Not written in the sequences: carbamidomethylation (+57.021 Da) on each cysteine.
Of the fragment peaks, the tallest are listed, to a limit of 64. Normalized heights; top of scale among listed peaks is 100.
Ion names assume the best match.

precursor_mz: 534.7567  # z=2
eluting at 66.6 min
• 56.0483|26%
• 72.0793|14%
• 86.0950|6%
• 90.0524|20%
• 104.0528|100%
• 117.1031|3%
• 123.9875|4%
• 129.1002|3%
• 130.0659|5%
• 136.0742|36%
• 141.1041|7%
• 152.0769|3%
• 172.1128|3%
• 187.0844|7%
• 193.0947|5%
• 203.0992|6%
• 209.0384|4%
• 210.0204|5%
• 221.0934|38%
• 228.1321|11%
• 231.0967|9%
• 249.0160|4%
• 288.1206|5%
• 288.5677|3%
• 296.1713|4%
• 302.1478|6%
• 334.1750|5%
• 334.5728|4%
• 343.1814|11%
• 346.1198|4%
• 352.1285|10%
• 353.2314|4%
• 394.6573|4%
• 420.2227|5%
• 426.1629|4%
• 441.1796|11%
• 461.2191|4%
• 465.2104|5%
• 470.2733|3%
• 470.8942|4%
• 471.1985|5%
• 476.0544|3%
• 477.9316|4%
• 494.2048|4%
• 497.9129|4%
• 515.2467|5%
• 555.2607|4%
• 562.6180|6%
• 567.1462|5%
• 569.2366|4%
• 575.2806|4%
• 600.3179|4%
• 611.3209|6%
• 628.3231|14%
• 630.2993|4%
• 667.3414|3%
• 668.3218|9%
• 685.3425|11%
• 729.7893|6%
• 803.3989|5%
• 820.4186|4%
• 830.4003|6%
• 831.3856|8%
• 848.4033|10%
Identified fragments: 221.0934 -> y2; 441.1796 -> y4; 231.0967 -> b2; 288.1206 -> b3; 515.2467 -> b5; 628.3231 -> b6; 685.3425 -> b7; 848.4033 -> b8; 667.3414 -> b7-H2O; 668.3218 -> b7-NH3; 830.4003 -> b8-H2O; 831.3856 -> b8-NH3; 203.0992 -> a2; 820.4186 -> a8; 228.1321 -> internal IN; 334.1750 -> internal IGY; 352.1285 -> internal GYM; 465.2104 -> internal IGYM; 86.0950 -> imm L/I; 104.0528 -> imm M; 136.0742 -> imm Y
Potential peptides:
#1 TEGINIGYMA (98%)
Modifications: none
Molecular formula: C46H73N11O16S
Cleavage: one end was not made by the enzyme
Residues whose order the peaks leave open: T1-E2, I4-N5, M9-A10

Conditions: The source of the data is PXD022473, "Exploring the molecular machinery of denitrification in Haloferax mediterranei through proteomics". Origin (species): Haloferax mediterranei ATCC 33500. Experimental condition: strain: R-4 (ATCC 33500); material: membrane fraction (detergent micelles); genotype: wild type; treatment: anaerobic with 50 mM nitrate (denitrifying); time: 6 days anaerobic incubation; medium: 20% salt water with 0.5% yeast extract; extract: Triton X-100 solubilised membrane proteins; method: reversed-phase peptide LC, positive ESI QTOF, Auto MS/MS. The protein sample was treated with trypsin for digestion. Method used for fragmentation: CID.